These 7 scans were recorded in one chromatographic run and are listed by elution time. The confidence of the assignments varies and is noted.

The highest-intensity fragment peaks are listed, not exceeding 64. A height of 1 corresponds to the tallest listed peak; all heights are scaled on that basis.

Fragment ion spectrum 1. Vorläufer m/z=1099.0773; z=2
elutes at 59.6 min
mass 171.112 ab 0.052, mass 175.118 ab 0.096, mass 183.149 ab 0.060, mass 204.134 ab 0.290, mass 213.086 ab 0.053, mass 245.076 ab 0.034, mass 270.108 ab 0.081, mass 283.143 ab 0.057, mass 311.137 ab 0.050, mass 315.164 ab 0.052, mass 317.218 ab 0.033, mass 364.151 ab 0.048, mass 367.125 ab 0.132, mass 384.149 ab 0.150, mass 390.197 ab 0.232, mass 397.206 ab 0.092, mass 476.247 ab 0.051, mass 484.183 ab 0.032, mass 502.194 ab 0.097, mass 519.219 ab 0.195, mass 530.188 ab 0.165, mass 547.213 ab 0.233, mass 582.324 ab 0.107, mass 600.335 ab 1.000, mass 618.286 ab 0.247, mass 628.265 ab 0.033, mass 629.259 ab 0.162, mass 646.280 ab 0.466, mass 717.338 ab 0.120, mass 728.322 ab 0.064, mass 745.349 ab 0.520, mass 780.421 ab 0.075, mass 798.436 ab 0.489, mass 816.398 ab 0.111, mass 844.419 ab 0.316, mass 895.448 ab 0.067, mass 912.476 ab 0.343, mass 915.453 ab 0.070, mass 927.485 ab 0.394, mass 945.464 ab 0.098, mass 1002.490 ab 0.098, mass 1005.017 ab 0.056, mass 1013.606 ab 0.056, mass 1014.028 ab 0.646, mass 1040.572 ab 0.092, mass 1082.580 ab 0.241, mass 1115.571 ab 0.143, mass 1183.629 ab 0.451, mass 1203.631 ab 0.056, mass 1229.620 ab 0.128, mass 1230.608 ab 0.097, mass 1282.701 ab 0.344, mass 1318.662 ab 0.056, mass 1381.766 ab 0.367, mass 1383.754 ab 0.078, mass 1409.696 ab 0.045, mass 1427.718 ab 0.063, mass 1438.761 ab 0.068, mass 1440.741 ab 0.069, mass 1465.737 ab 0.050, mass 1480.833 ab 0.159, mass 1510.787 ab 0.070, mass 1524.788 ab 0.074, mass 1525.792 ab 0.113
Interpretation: AVPN(deam)GNYVVVTGINPTPLGEGK [70%]; or AVPNGN(deam)YVVVTGINPTPLGEGK [25%]
Annotation for the first candidate: {"b2": 171.112, "y2": 204.134, "int(PN(deam))": 213.086, "int(PN(deam)G)": 270.108, "y3-H2O": 315.164, "int(PN(deam)GN)": 384.149, "y4": 390.197, "int(PLGE)": 397.206, "int(NYVV)": 476.247, "int(PN(deam)GNY)": 547.213, "y6-H2O": 582.324, "y6": 600.335, "int(PN(deam)GNYV)": 646.280, "y8-H2O": 780.421, "y8": 798.436, "y9-NH3": 895.448, "y9": 912.476, "b9": 915.453, "y20-H2O^2+": 1005.017, "y20^2+": 1014.028, "y11": 1082.580, "b11": 1115.571, "y12": 1183.629, "y13": 1282.701, "y14": 1381.766, "y15": 1480.833}

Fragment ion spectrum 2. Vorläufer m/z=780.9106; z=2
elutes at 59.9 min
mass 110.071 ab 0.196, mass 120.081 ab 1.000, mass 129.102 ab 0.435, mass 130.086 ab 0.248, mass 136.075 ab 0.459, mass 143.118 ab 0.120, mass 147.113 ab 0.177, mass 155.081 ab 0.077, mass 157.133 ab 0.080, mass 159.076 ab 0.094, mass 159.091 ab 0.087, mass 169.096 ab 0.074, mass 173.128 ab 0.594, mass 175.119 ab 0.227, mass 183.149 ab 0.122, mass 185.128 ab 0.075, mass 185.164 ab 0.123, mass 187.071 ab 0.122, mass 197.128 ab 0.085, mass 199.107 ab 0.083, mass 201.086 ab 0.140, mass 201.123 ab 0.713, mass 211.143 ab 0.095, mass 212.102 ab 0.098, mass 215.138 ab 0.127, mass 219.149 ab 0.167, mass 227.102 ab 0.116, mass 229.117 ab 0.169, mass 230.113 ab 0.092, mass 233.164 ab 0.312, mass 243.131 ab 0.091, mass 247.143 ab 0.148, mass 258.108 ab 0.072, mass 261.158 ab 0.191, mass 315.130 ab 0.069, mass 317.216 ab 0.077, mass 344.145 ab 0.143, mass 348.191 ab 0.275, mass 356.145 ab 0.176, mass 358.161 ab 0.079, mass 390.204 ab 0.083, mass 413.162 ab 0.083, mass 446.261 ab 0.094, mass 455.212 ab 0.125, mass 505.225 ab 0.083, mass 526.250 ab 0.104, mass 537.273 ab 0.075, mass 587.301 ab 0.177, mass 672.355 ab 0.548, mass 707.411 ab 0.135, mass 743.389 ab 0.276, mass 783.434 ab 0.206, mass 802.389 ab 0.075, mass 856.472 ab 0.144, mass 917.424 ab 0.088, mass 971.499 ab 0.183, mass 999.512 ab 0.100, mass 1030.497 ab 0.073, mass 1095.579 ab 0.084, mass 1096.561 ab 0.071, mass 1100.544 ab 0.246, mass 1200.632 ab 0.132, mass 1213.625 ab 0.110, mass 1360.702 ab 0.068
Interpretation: TVFLEDLAPEEVAK [99%]
Modified residues: none
Matched intensity: 67%
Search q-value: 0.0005
Annotation: {"immonium F": 120.081, "y1-H2O": 129.102, "y1-NH3": 130.086, "y1": 147.113, "int(LA-CO)": 157.133, "int(AP)": 169.096, "a2": 173.128, "int(LA)": 185.128, "int(PE-CO)": 199.107, "b2": 201.123, "int(LE-CO)": 215.138, "int(VF-CO)": 219.149, "int(PE)": 227.102, "int(DL)": 229.117, "int(FL-CO)": 233.164, "int(LE)": 243.131, "int(VF)": 247.143, "int(FL)": 261.158, "y3": 317.216, "b3": 348.191, "int(PEE)": 356.145, "int(LED)": 358.161, "int(FLE)": 390.204, "y4": 446.261, "int(PEEV)": 455.212, "int(FLED)": 505.225, "int(PEEVA)": 526.250, "y6": 672.355, "y7": 743.389, "y8": 856.472, "y9": 971.499, "y10": 1100.544, "y11": 1213.625, "y12": 1360.702}

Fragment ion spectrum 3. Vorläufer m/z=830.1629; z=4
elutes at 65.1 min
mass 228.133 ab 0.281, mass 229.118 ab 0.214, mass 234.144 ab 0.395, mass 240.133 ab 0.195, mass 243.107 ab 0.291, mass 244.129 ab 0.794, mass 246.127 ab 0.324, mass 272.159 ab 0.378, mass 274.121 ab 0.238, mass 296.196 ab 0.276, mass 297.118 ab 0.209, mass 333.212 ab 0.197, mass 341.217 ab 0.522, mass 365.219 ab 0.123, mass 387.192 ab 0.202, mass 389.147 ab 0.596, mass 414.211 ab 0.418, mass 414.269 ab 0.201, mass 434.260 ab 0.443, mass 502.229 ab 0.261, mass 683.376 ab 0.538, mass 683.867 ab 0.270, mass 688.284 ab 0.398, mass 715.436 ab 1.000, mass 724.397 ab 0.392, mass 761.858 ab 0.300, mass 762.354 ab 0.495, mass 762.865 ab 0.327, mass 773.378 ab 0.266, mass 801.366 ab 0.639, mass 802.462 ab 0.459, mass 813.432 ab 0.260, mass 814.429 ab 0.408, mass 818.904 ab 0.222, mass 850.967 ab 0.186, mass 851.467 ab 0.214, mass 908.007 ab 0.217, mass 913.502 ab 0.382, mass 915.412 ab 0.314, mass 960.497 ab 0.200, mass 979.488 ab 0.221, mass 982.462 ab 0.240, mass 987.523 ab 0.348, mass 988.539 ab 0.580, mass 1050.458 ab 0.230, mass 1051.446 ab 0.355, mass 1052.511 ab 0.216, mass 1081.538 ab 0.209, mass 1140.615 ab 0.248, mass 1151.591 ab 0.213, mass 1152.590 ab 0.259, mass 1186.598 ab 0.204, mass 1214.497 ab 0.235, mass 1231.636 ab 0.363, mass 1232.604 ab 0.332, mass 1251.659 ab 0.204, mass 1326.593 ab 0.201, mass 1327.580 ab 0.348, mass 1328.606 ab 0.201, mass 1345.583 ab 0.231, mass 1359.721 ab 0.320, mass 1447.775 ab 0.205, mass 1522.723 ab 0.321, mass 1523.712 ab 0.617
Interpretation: IYHC(cam)NINSN(deam)GGIC(cam)LDILKDQWSPALTVSK [90%]
Modified residues: carbamidomethylation on C4, deamidation on N9 and carbamidomethylation on C13
Matched intensity: 40%
Annotation: {"int(GGI)": 228.133, "y2": 234.144, "y3": 333.212, "int(C(cam)LD)": 389.147, "b3": 414.211, "y4": 434.260, "int(IC(cam)LD)": 502.229, "b5": 688.284, "y7": 715.436, "a6": 773.378, "b6": 801.366, "y8": 802.462, "y15^2+": 850.967, "y15^2+ isotope": 851.467, "b7": 915.412, "y17^2+": 987.523, "y9": 988.539, "b11-NH3": 1214.497, "y11": 1231.636, "b12-H2O": 1326.593, "b12-NH3": 1327.580, "y12": 1359.721}

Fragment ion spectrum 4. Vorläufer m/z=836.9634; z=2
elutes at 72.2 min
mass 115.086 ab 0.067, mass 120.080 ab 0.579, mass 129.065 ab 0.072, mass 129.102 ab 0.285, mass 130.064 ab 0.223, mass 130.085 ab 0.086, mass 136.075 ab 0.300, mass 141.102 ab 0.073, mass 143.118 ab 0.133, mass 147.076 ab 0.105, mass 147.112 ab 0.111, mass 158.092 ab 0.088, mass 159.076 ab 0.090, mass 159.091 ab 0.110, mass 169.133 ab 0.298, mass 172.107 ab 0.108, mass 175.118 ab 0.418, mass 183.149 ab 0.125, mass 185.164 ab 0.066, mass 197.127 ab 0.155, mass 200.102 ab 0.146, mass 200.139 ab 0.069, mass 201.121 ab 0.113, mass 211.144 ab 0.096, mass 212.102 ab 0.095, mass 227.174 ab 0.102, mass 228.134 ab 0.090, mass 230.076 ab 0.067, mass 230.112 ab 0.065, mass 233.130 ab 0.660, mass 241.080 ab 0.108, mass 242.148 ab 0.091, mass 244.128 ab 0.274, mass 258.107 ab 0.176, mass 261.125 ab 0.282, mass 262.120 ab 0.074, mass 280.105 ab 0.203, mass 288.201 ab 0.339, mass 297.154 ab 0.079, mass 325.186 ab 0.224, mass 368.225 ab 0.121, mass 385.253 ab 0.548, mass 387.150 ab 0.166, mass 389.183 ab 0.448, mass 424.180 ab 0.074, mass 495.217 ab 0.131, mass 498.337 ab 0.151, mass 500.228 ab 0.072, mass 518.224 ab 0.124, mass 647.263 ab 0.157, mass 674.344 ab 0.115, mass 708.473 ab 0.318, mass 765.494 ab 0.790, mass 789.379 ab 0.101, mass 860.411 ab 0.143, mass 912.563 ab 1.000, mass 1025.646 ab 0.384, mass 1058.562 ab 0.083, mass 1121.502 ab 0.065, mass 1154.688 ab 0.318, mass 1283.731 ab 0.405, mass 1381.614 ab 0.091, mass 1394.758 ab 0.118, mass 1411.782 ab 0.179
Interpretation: M(ox)LQEEIFGPILPIR isolated at M+1 [99%]
Modified residues: oxidation on M1
Matched intensity: 67%
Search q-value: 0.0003
Annotation: {"immonium F": 120.080, "y1-NH3": 158.092, "y1": 175.118, "int(PI-CO)": 183.149, "b2-CH4SO": 197.127, "int(PI)": 211.144, "int(IL)": 227.174, "int(QE-CO)": 230.112, "a2": 233.130, "int(LQ)": 242.148, "int(QE)": 258.107, "b2": 261.125, "y2": 288.201, "b3-CH4SO": 325.186, "y3-NH3": 368.225, "y3": 385.253, "int(QEE)": 387.150, "b3": 389.183, "y4": 498.337, "b4": 518.224, "b5": 647.263, "y6": 708.473, "y7": 765.494, "y8": 912.563, "y9": 1025.646, "y10": 1154.688, "y11": 1283.731, "y12-NH3": 1394.758, "y12": 1411.782}

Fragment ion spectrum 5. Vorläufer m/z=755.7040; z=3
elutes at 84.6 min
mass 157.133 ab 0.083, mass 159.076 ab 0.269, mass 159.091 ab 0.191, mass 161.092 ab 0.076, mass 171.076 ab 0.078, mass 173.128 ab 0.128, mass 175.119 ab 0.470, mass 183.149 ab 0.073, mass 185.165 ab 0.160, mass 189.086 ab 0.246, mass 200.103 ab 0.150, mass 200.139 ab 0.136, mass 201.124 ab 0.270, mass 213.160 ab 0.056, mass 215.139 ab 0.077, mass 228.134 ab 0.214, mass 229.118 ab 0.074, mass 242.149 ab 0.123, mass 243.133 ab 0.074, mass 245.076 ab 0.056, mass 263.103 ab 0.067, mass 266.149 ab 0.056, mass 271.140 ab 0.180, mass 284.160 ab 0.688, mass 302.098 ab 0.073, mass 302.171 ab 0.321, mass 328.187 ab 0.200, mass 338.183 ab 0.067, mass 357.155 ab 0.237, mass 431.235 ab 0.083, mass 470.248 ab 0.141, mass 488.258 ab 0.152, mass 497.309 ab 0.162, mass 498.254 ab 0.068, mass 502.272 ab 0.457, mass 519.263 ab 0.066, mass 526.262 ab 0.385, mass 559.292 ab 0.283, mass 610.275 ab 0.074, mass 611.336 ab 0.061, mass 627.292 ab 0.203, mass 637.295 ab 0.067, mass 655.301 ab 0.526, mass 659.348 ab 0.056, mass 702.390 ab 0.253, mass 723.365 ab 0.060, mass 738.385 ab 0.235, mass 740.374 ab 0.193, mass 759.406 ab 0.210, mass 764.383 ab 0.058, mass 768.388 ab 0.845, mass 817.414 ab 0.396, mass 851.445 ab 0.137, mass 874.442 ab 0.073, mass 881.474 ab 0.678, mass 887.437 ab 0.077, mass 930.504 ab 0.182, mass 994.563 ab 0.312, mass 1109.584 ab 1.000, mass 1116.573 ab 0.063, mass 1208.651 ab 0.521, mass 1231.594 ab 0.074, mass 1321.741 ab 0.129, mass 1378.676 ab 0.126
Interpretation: QAAPC(cam)VLFFDE(cam)LDSIAQQR [60%]; or QAAPC(cam)VLFFD(cam)ELDSIAQQR [10%]
Annotation for the first candidate: {"y1": 175.119, "b2": 200.103, "b3": 271.140, "y3": 431.235, "y4": 502.272, "b6": 627.292, "y6": 702.390, "b7": 740.374, "int(PC(cam)VLFF)": 764.383, "y7": 817.414, "b8": 887.437, "y8": 930.504, "y9": 1116.573, "y10": 1231.594, "y11": 1378.676}

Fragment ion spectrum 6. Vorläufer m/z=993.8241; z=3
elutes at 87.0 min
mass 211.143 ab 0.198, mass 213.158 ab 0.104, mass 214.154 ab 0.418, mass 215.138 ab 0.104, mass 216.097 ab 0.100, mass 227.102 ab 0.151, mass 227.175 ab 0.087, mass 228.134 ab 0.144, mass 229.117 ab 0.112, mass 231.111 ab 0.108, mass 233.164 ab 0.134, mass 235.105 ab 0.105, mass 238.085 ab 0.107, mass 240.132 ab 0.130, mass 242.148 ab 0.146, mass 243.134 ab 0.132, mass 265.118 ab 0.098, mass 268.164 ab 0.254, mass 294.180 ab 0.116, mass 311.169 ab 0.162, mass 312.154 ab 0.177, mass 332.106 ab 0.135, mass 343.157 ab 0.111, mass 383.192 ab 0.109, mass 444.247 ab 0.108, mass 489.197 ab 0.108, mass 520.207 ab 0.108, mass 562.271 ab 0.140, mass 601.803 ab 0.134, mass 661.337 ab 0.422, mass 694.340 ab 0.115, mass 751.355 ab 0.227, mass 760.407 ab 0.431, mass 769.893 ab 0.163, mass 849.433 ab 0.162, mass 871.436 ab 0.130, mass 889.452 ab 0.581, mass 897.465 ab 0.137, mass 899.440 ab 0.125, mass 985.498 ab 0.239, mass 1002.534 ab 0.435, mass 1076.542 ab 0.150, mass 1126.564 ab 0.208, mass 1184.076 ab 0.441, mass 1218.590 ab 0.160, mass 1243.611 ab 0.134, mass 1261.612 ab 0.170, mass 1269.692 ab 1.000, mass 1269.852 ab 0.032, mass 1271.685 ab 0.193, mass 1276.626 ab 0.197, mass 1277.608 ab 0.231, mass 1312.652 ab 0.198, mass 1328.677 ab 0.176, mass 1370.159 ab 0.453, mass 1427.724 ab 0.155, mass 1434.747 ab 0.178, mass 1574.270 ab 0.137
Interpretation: QIDAWNTDELPIYEPGLLEVVQVC(cam)R with a sodium ion in place of a proton (+21.982 Da); the site is not settled [40%]
Annotation: {"a2": 214.154, "b2": 242.148, "int(PGL)": 268.164, "y4": 562.271, "y5": 661.337, "y6": 760.407, "y7-H2O": 871.436, "y7": 889.452, "y15^2+": 897.465, "y8-NH3": 985.498, "y8": 1002.534, "y19^2+": 1126.564, "y11": 1269.692, "y21^2+": 1276.626}

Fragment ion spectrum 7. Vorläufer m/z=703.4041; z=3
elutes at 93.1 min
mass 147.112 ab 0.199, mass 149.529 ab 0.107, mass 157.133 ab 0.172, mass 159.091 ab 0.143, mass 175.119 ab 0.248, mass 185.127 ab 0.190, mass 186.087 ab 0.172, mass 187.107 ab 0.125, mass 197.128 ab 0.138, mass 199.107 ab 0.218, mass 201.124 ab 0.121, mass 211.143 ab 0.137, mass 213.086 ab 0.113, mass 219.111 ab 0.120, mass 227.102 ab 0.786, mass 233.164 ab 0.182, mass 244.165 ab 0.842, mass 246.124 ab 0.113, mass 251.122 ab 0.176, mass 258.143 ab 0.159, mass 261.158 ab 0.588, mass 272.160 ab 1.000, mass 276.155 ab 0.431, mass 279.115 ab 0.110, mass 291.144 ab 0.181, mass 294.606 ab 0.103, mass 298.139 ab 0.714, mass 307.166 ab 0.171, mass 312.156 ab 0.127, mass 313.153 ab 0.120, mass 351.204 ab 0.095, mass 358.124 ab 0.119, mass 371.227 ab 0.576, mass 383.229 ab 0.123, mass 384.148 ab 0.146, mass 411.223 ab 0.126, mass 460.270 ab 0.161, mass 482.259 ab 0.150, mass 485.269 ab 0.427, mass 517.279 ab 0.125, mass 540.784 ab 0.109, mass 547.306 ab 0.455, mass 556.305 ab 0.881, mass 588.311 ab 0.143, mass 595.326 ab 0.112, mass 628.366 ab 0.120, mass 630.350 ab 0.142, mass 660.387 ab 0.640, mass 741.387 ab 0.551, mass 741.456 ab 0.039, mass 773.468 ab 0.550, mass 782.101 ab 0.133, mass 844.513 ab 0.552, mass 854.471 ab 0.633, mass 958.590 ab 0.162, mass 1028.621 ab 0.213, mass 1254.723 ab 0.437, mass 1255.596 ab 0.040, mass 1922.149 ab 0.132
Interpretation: (cam)-TLVNAGQLPEALALLSALEK [70%]
Annotation: {"y1": 147.112, "int(AL-CO)": 157.133, "int(AL)": 185.127, "int(NA)": 186.087, "int(PE-CO)": 199.107, "int(LS)": 201.124, "int(LP)": 211.143, "int(PE)": 227.102, "a2": 244.165, "y2-H2O": 258.143, "b2": 272.160, "y2": 276.155, "int(PEA)": 298.139, "b3": 371.227, "int(LPEA)": 411.223, "y4": 460.270, "int(PEALA)": 482.259, "b4": 485.269, "y5": 547.306, "b5": 556.305, "b6-H2O": 595.326, "y6": 660.387, "b7": 741.387, "y7": 773.468, "y8": 844.513, "b8": 854.471, "y10": 1028.621, "y12": 1254.723}

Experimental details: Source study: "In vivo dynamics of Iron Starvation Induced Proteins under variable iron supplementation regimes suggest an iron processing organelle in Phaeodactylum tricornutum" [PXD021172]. The sample analysed here came from Phaeodactylum tricornutum. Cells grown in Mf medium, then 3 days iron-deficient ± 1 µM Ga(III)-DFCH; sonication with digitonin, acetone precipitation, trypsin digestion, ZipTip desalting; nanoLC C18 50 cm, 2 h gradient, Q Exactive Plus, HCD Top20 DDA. Conditions of this sample: material: cells. The sample was digested using trypsin. Spectra from Q Exactive Plus.